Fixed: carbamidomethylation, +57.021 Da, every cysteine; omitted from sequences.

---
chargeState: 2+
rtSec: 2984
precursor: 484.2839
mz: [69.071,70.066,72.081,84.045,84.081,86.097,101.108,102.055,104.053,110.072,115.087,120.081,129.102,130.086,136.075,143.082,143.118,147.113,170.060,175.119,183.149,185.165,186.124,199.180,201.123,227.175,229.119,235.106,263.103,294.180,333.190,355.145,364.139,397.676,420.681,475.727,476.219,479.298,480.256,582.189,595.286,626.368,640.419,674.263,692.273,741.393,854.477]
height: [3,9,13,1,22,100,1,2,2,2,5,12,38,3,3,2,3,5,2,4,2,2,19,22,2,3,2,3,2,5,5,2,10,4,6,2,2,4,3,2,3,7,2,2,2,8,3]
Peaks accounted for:
- y1, 147.113
- y2, 294.180
- y4, 479.298
- y5, 626.368
- y6, 741.393
- y7, 854.477
- b2, 227.175
- y1-H2O, 129.102
- y1-NH3, 130.086
- a2, 199.180
- int. GK, 186.124
- int. LD-CO, 201.123
- int. LD, 229.119
- int. DF-CO, 235.106
- int. DF, 263.103
- int. FGK, 333.190
- imm(K-NH3), 84.081
- imm(L/I), 86.097
- imm(K), 101.108
- imm(F), 120.081
Best hit: ILDFGKFK [99%]
Modifications: none; Mass error: -0.6 ppm; Bonds covered: 6 of 7; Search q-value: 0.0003

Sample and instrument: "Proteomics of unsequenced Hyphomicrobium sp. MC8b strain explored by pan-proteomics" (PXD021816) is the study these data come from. Sample: Hyphomicrobium sp. MC8b. The sample: strain: MC8b; material: cells; medium: mineral minimal medium; time: exponential phase; genome: PRJEB40967. Proteins were proteolysed with trypsin. MS used: Q Exactive HF.